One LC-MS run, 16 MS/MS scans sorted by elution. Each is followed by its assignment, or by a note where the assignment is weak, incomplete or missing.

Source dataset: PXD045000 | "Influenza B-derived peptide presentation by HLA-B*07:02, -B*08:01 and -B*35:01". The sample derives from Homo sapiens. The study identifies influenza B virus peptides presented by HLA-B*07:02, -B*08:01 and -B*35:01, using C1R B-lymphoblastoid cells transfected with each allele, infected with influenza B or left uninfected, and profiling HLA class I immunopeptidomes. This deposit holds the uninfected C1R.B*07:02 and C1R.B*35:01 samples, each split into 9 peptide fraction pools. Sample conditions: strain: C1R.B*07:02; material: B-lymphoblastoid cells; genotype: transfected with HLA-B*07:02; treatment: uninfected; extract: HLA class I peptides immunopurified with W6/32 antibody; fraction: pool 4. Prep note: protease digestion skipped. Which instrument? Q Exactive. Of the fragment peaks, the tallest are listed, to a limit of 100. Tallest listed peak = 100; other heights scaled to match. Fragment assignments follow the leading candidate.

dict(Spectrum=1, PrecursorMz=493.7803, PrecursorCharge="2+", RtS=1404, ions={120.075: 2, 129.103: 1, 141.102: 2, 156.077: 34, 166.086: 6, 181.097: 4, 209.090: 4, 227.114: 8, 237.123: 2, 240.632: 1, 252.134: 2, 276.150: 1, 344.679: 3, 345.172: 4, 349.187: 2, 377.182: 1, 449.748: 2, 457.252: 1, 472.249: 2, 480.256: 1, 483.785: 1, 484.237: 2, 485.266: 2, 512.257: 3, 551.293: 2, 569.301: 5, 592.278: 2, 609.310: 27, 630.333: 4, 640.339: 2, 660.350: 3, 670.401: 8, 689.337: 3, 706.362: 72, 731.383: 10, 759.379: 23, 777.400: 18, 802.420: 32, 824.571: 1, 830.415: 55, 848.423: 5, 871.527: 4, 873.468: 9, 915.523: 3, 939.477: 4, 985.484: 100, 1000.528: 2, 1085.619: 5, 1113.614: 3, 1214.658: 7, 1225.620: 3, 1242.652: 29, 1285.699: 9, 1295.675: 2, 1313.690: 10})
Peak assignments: nothing assigned
Top hit: no peptide assigned

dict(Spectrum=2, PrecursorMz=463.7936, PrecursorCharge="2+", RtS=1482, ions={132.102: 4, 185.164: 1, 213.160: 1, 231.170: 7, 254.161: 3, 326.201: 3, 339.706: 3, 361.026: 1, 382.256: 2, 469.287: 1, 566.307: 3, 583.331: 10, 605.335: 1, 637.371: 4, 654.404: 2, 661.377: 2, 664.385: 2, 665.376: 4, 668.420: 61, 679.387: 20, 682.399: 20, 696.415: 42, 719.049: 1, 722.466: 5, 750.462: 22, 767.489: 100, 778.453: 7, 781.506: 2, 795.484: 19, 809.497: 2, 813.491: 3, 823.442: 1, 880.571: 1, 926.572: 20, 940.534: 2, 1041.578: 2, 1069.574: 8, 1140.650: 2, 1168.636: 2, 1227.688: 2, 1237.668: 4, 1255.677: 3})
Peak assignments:
ion	m/z
y1	132.102
y2-H2O	213.160
y2	231.170
b2	254.161
b6-H2O++	339.706
b3	382.256
b4	469.287
b5-NH3	566.307
b5	583.331
a6	668.420
b6-NH3	679.387
b6	696.415
a7	767.489
b7-NH3	778.453
b7	795.484
p	926.572
Top hit: RPKSNIVL
Estimated probability: 95%
Share of listed intensity explained: 75%
Protein: B-lymphocyte antigen CD20 (MS4A1, P11836)
Taxon: Homo sapiens
Order taken from the database: R1-P2

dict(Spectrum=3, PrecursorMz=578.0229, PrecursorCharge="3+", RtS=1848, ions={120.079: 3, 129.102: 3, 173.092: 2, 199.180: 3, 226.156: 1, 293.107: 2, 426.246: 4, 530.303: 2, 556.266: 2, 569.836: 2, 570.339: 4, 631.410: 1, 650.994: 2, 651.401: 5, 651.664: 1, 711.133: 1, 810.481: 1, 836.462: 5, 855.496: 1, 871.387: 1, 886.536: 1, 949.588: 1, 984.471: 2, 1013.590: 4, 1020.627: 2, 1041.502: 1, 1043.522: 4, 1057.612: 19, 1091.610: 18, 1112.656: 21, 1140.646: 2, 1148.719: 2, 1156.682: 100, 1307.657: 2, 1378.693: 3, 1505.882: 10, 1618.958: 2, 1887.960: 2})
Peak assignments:
ion	m/z
a2	199.180
y4	426.246
y12++	631.410
y6	651.401
y9	949.588
y10	1020.627
y11	1148.719
y14	1505.882
y15	1618.958
Top hit: IIDELKAGKIPKPGPR
Estimated probability: 90%
Share of listed intensity explained: 12%
Protein: NADH dehydrogenase [ubiquinone] flavoprotein 2, mitochondrial (NDUFV2, P19404)
Taxon: Homo sapiens
Order taken from the database: D3-E4, G8-I10, P11-K12, P13-R16

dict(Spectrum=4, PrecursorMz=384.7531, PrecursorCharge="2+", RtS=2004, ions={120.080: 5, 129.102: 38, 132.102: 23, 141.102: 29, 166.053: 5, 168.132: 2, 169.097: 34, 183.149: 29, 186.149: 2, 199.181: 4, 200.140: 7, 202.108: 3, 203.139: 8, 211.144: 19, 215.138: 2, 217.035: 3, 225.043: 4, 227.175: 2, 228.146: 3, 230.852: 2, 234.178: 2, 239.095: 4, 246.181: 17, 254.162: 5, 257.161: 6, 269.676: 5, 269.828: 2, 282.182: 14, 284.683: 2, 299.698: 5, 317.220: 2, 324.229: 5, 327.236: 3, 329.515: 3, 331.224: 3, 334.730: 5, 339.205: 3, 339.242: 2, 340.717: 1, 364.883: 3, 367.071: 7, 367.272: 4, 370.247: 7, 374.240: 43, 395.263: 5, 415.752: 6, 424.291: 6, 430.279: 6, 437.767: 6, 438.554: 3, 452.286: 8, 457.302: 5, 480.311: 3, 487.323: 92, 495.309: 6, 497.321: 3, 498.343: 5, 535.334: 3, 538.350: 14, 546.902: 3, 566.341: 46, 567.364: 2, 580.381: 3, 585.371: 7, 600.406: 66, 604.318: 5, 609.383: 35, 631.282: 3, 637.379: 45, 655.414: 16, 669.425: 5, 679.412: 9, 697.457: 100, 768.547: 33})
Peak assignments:
ion	m/z
a2	141.102
b2	169.097
PI-CO internal	183.149
IL-CO internal	199.181
AK internal	200.140
PI internal	211.144
IL internal	227.175
y2	246.181
GAK internal	257.161
b3	282.182
y3	317.220
PIL internal	324.229
y7-NH3++	340.717
a4	367.272
LGAK internal	370.247
y4	374.240
b4	395.263
a5	424.291
b5	452.286
y5	487.323
PILGAK internal	580.381
y6	600.406
y7	697.457
Top hit: APILGAKV
Estimated probability: 95%
Share of listed intensity explained: 54%
Protein: DNA polymerase delta catalytic subunit (POLD1, P28340)
Taxon: Homo sapiens
Order taken from the database: K7-V8

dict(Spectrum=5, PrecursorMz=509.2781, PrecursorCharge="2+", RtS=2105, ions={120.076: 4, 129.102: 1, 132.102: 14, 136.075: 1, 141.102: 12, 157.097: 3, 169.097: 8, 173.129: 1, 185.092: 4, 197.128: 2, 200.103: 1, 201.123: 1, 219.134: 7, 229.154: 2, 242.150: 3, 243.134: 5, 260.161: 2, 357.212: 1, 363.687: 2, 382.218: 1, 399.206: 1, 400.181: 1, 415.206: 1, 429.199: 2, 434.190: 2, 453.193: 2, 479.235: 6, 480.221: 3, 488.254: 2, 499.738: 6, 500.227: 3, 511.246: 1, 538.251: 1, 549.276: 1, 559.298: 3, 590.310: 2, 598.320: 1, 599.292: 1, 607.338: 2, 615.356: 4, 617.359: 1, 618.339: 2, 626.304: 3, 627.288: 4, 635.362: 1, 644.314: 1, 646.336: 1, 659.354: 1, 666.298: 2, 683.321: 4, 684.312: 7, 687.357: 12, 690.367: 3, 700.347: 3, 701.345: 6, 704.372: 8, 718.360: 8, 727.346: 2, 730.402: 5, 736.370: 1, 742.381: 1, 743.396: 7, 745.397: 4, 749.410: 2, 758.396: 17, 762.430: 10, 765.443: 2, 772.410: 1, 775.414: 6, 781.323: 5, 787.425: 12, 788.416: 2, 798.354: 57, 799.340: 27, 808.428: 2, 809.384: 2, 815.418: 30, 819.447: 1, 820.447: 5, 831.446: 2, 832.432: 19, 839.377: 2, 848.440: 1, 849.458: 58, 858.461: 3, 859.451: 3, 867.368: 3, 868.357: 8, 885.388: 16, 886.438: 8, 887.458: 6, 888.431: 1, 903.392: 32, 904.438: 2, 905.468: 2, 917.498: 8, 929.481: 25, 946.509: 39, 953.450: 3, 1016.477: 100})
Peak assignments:
ion	m/z
y1	132.102
a2	141.102
b2	169.097
AGA internal	200.103
y2-H2O	242.150
y2-NH3	243.134
y2	260.161
b5	559.298
y6	615.356
b7	687.357
a8	730.402
y7-NH3	745.397
b8	758.396
y7	762.430
y8-H2O	831.446
y8-NH3	832.432
y8	849.458
y9-NH3	929.481
y9	946.509
Top hit: APSFRAGAQL
Estimated probability: 99%
Share of listed intensity explained: 33%
Protein: Protein DOP1B (DOP1B, Q9Y3R5)
Taxon: Homo sapiens
Order taken from the database: A6-G7

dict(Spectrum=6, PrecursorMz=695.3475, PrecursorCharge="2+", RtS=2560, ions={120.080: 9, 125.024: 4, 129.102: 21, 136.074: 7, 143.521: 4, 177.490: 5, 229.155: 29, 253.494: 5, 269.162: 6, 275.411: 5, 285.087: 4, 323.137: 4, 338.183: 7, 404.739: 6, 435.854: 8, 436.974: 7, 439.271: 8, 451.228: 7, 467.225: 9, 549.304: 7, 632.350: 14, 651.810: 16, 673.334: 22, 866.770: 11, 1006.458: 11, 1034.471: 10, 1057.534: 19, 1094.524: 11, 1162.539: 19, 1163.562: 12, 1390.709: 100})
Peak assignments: nothing assigned
Top hit: none found

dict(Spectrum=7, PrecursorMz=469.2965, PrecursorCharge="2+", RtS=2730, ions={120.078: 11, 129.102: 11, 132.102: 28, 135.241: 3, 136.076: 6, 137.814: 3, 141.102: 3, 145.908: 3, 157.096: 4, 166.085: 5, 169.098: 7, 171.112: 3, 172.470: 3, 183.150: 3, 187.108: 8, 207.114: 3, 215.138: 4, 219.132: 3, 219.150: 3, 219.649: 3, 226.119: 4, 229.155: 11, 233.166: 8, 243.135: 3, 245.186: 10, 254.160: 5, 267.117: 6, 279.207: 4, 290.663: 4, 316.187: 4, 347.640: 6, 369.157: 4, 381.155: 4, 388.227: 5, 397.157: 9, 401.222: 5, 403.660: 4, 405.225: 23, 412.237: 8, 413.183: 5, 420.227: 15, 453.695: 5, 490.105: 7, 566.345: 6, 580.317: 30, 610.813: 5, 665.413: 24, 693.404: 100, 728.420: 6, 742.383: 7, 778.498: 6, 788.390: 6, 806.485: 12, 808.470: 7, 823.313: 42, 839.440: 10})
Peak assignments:
ion	m/z
y1	132.102
y2	245.186
b2	254.160
b6++	290.663
b6	580.317
b7	693.404
b8	806.485
Top hit: RPASPALLL
Estimated probability: 90%
Share of listed intensity explained: 35%
Protein: Transcription factor IIIB 50 kDa subunit (BRF2, Q9HAW0)
Taxon: Homo sapiens
Order taken from the database: R1-P2, A3-A6

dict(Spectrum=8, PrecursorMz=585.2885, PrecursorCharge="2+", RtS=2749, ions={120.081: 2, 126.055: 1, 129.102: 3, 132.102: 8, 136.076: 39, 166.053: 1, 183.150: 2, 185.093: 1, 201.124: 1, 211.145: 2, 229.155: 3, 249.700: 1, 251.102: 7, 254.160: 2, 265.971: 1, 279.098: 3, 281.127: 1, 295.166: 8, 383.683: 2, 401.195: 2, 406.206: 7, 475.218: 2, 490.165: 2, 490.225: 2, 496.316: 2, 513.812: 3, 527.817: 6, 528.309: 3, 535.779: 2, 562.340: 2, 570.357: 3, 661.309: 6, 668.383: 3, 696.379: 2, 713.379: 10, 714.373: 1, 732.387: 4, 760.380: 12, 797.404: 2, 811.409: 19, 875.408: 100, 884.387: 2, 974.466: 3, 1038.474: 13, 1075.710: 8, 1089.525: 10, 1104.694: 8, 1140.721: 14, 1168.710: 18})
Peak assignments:
ion	m/z
y1	132.102
Y immonium	136.076
DY-CO internal	251.102
PR internal	254.160
DY internal	279.098
y2	295.166
b3	401.195
PYVD internal	475.218
b5	661.309
b6-CH4SO	696.379
a6	732.387
b6	760.380
b7-CH4SO	811.409
b7	875.408
b8	1038.474
Top hit: M[Oxidation]PRPYVDYL
Estimated probability: 90%
Share of listed intensity explained: 63%
Protein: Serine/threonine-protein kinase LATS2 (LATS2, Q9NRM7)
Taxon: Homo sapiens
Order taken from the database: M1-R3, P4-Y5

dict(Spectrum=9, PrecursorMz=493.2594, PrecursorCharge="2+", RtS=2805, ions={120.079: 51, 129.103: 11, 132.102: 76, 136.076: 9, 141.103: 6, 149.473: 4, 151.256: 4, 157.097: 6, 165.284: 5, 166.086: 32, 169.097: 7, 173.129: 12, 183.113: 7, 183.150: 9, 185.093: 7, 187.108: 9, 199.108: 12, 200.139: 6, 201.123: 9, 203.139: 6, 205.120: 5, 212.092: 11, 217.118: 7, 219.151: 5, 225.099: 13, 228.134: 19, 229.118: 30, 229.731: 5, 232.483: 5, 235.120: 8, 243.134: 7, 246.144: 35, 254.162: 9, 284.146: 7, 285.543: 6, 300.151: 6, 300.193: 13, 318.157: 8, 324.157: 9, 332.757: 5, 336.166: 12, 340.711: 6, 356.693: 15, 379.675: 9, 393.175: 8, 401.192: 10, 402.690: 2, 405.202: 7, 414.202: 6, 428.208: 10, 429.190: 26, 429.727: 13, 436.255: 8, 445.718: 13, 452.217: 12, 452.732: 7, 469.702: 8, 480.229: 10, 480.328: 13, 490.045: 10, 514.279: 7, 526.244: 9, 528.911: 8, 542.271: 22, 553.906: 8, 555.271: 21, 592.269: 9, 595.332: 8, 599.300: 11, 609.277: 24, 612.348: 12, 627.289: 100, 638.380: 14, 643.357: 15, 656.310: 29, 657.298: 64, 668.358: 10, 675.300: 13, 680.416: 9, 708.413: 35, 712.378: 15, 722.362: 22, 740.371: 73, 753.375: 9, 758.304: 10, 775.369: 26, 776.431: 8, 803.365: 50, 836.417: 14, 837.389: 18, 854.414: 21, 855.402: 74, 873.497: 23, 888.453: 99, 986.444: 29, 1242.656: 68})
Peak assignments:
ion	m/z
F immonium	120.079
y1	132.102
b2	199.108
y2-H2O	228.134
y2-NH3	229.118
y2	246.144
b3-H2O	318.157
b3	336.166
HSGF internal	429.190
PHSGF internal	526.244
b6-H2O	609.277
b6	627.289
a7	712.378
b7-H2O	722.362
b7	740.371
b8-NH3	837.389
b8	854.414
Top hit: TPHSGFLNL
Estimated probability: 95%
Share of listed intensity explained: 32%
Protein: Ankyrin repeat and fibronectin type-III domain-containing protein 1 (ANKFN1, Q8N957)
Taxon: Homo sapiens
Order taken from the database: T1-P2, S4-F6

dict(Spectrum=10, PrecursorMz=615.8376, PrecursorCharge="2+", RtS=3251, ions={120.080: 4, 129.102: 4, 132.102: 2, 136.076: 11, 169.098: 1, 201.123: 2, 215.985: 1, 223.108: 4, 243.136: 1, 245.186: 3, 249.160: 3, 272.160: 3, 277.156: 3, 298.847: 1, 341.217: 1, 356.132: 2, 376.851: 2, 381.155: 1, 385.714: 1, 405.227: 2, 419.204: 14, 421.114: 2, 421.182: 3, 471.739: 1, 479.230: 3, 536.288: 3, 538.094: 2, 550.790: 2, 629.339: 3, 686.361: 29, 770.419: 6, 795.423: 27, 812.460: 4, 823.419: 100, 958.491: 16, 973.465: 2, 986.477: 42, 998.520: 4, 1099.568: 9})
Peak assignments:
ion	m/z
F immonium	120.080
y1	132.102
Y immonium	136.076
y2	245.186
YL-CO internal	249.160
YL internal	277.156
PLGH internal	405.227
b3	419.204
b5	629.339
b6	686.361
a7	795.423
y7	812.460
b7	823.419
a8	958.491
b8	986.477
b9	1099.568
Top hit: RFDPLGHYLL
Estimated probability: 95%
Share of listed intensity explained: 84%
Protein: Activating molecule in BECN1-regulated autophagy protein 1 (AMBRA1, Q9C0C7)
Taxon: Homo sapiens
Order taken from the database: R1-D3, P4-L5

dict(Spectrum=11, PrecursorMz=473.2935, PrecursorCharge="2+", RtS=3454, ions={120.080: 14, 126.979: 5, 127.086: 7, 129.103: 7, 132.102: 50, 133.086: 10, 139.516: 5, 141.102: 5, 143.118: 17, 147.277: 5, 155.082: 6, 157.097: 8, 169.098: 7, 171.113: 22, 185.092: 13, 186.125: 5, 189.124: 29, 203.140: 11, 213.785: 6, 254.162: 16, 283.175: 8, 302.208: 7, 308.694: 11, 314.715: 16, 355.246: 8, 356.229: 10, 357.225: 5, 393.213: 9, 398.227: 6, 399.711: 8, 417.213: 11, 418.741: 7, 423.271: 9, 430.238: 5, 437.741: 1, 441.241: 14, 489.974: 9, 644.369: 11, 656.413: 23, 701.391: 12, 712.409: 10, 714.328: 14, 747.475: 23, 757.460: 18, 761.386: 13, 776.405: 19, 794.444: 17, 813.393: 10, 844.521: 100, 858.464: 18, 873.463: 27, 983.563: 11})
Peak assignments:
ion	m/z
F immonium	120.080
y1	132.102
a2	171.113
y2	189.124
PGK internal	283.175
y3	302.208
b6	644.369
PGKFLL internal	656.413
y7	747.475
b7	757.460
y8	844.521
Top hit: TPGKFLLGL
Estimated probability: 90%
Share of listed intensity explained: 42%
Protein: Protein FAM8A1 (FAM8A1, Q9UBU6)
Taxon: Homo sapiens
Order taken from the database: G3-L6

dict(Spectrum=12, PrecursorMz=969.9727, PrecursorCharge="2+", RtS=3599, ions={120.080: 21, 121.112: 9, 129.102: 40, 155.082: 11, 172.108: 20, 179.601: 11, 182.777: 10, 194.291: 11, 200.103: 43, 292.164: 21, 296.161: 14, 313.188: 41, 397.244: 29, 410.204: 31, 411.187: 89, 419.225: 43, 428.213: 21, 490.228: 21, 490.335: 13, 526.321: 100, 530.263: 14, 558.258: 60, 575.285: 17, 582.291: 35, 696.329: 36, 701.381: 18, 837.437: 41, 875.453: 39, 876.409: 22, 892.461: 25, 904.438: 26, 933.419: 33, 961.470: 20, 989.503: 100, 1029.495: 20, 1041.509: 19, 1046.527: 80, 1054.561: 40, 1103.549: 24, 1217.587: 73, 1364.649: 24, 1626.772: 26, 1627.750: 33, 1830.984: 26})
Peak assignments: nothing assigned
Top hit: none found

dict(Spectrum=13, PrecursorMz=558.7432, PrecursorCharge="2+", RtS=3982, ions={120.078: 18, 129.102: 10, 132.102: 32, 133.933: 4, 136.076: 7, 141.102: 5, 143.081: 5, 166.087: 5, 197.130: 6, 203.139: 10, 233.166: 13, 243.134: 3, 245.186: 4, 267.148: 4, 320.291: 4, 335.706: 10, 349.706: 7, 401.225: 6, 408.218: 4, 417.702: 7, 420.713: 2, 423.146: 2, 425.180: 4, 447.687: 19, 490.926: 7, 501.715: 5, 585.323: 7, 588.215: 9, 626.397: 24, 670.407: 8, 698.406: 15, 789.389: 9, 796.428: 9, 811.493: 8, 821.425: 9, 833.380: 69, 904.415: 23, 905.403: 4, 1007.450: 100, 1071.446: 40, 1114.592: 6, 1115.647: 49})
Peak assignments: nothing assigned
Top hit: none found

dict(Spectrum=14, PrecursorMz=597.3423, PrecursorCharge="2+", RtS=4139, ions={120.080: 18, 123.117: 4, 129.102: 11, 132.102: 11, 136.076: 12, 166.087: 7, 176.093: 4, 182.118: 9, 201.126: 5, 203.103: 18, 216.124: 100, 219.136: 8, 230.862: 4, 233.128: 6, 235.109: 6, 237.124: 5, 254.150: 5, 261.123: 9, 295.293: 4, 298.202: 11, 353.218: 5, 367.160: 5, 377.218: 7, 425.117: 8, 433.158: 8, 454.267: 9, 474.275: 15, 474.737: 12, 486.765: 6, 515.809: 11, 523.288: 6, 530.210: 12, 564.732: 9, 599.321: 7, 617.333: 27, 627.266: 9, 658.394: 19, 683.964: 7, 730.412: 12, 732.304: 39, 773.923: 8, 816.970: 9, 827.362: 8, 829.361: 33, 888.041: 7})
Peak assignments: nothing assigned
Top hit: no reliable match

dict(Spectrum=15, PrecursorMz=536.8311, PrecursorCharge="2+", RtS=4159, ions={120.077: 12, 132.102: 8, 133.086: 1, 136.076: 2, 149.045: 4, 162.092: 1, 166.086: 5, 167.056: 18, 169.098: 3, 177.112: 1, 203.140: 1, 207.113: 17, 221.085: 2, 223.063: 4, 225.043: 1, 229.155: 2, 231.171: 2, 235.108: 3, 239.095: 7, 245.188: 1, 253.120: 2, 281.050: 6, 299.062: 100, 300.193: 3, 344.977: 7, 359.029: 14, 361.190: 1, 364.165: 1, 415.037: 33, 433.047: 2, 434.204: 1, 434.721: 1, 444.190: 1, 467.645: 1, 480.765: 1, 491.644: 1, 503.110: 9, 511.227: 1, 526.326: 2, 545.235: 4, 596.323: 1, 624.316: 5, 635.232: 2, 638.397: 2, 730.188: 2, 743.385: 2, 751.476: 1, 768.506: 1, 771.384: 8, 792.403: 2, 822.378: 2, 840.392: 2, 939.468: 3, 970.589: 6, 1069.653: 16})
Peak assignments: nothing assigned
Top hit: not identified

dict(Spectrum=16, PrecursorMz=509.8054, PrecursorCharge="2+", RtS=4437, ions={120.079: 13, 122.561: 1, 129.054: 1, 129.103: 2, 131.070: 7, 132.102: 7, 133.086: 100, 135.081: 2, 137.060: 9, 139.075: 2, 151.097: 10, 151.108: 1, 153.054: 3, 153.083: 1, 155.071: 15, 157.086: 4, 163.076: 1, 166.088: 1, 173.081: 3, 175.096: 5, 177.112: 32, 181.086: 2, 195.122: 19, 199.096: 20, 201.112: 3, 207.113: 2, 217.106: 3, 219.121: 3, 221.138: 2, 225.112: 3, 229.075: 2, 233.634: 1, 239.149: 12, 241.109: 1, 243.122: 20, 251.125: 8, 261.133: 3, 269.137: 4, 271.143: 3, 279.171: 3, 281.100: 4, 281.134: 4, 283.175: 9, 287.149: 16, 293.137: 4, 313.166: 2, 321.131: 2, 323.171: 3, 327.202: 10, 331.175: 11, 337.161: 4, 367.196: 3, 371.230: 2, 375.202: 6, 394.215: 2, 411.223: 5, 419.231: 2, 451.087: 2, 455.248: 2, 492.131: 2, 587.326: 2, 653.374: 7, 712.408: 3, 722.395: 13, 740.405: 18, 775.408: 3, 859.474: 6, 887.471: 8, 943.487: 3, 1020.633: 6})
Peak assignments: nothing assigned
Top hit: no reliable match